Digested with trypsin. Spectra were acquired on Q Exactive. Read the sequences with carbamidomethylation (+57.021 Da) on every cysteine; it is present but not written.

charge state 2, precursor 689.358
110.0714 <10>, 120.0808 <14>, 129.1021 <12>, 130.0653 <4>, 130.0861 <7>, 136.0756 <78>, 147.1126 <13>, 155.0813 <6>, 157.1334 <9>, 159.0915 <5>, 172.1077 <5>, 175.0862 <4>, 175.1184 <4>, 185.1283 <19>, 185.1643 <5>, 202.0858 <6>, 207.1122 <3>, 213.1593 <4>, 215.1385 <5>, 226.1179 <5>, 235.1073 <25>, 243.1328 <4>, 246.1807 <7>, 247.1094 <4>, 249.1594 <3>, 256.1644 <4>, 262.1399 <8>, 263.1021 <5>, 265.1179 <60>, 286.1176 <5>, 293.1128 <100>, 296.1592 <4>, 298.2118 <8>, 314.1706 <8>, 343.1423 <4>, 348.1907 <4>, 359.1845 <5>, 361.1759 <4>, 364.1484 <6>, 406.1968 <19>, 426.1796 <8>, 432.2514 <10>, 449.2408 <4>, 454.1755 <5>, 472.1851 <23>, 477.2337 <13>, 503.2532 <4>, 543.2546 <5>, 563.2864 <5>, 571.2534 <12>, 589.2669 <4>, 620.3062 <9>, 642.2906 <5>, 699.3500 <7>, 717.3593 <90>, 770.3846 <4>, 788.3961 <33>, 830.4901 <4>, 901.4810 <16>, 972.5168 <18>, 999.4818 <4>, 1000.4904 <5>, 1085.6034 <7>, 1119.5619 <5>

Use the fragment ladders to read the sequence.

A neutral mass of 1376.701 Da follows from the precursor at m/z 689.358 with charge 2+.

y ladder, starting at 19.018 for water plus a proton, read from the C-terminus:
y1 147.1126: +128.0948 = K
y2 246.1807: +99.0681 = V
y 563.2864: +317.1057 = a gap consistent with M + W
y 620.3062: +57.0198 = G
y 717.3593: +97.0531 = P
y 788.3961: +71.0368 = A
y 901.4810: +113.0849 = L/I
y 972.5168: +71.0358 = A
y 1085.6034: +113.0866 = L/I
Last y ion to MH+: 292.11 = a gap consistent with E + Y

b ladder as read from the N-terminus, with a proton (1.007) as the base:
b2 293.1128: +292.1055 = a gap consistent with E + Y
b3 406.1968: +113.0840 = L/I
b4 477.2337: +71.0369 = A

Result: <gap 292.1055>LALAPG<gap 317.1057>VK, incomplete where a mass is shown. Leu and Ile weigh the same, so both are written L.

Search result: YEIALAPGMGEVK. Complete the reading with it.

Gap 292.1055 -> YE (292.106)
Gap 317.1057 -> MGE (317.105)
Peptide mass: 1376.701 Da (calculated).

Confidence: very strong
Ions assigned: 147.11 is y1 +K, 246.18 is y2 +V, 563.29 is y5 +MGE, 620.31 is y6 +G, 717.36 is y7 +P, 359.18 is y7²⁺, 788.40 is y8 +A, 901.48 is y9 +L, 972.52 is y10 +A, 1085.60 is y11 +I, 293.11 is b2 +YE, 406.20 is b3 +I, 477.23 is b4 +A, 129.10 is y1-H2O, 130.09 is y1-NH3, 699.35 is y7-H2O, 770.38 is y8-H2O, 265.12 is a2, 449.24 is a4, 155.08 is internal PG, 157.13 is internal IA-CO, 185.13 is internal IA, 215.14 is internal EI-CO, 226.12 is internal APG, 243.13 is internal EI, 256.16 is internal ALA, 296.16 is internal EIA-H2O, 298.21 is internal IAL, 314.17 is internal EIA, 343.14 is internal PGMG, 472.19 is internal PGMGE, 571.25 is internal PGMGEV, 136.08 is immonium Y